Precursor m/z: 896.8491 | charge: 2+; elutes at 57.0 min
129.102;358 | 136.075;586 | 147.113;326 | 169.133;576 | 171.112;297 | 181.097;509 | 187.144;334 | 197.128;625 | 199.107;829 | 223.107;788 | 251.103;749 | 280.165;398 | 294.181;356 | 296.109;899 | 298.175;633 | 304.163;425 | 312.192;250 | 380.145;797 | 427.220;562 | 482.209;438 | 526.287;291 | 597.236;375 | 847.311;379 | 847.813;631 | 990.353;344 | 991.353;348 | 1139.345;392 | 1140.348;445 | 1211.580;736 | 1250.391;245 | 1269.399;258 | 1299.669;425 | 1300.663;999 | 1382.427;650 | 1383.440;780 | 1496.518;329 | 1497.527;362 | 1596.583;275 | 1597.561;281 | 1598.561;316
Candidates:
1. VPTIDQC[+45.9877]YDDDSVC[+45.9877]K [99%]
Modifications: methylthio (MMTS) blocking on C7 and methylthio (MMTS) blocking on C14
Theoretical neutral mass: 1791.6824 Da
Precursor mass error: +0.7 ppm
Intensity explained: 56%
Bond coverage: 11 of 14
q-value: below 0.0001
Protein: NADH dehydrogenase [ubiquinone] 1 beta subcomplex subunit 10 (LOC108253180, A0A3Q0J698)
Protein positions: 54-68
Organism: Diaphorina citri
Precursor neutral mass: 1791.684 Da
Marked peaks: 129.102: y(1)-H2O | 136.075: immonium Y | 147.113: y(1) | 169.133: a(2) | 197.128: b(2) | 280.165: b(3)-H2O | 294.181: int PTI-H2O | 296.109: y(2) | 298.175: b(3) | 312.192: int PTI | 427.220: int PTID | 482.209: y(4) | 526.287: b(5) | 597.236: y(5) | 847.311: y(14)++ | 847.813: y(14)++ 13C | 990.353: y(8) | 991.353: y(8) 13C | 1139.345: y(9) | 1140.348: y(9) 13C | 1250.391: y(10)-NH3 | 1382.427: y(11) | 1383.440: y(11) 13C

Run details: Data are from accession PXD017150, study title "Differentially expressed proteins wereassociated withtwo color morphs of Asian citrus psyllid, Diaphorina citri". The sample was taken from Diaphorina citri. Protein digestion was performed with trypsin. The instrument in this experiment was Q Exactive.